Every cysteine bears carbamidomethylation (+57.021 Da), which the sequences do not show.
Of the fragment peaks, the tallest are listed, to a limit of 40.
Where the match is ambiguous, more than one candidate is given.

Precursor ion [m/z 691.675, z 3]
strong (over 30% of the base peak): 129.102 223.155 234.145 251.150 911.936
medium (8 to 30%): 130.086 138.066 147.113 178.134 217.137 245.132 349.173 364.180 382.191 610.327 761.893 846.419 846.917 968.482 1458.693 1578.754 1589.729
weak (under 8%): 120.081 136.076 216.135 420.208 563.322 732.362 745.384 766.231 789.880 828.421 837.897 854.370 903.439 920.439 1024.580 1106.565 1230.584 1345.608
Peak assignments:
y1-H2O+	129.102
y1-NH3+	130.086
y1+	147.113
y2-H2O+	216.135
internal IM-CO	217.137
a2+	223.155
y2+	234.145
internal IM	245.132
b2+	251.150
y3+	349.173
b3-H2O+	364.180
b3+	382.191
y4+	420.208
y11++	610.327
y13++	732.362
b13++	761.893
y14++	789.880
y15-NH3++	837.897
y15++	846.419
y15++ isotope	846.917
b7+	854.370
y16++	911.936
b16++	920.439
y17++	968.482
y10+	1106.565
y14+	1578.754
Putative peptide: HIMIDEDLTARINMADSK
Confidence: firm, 99%
Chemical formula: C86H145N25O30S2
Calculated monoisotopic mass: 2072.0031 Da
Bond coverage: 12 of 17
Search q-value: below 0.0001
Source protein: Integrin-linked protein kinase (LOC113497766, A0A7E5VY61)
Observed mass: 2072.003 Da
Order not fixed by the main ion series: E6-D7, T9-N13

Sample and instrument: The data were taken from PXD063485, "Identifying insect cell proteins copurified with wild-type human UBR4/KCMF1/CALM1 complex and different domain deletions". The specimen is from Trichoplusia ni. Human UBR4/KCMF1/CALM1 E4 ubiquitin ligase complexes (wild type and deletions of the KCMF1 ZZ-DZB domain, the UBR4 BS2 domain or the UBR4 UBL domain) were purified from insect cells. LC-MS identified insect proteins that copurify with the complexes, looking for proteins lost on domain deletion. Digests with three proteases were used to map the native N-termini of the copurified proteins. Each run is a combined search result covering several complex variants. The sample: strain: High Five cells; material: purified recombinant human UBR4/KCMF1/CALM1 complex with copurified insect proteins; extract: HisTrap affinity and size-exclusion purification. Proteins were subjected to digestion with trypsin. Mass spectrometer: Orbitrap Exploris 480. Fragmentation method: HCD.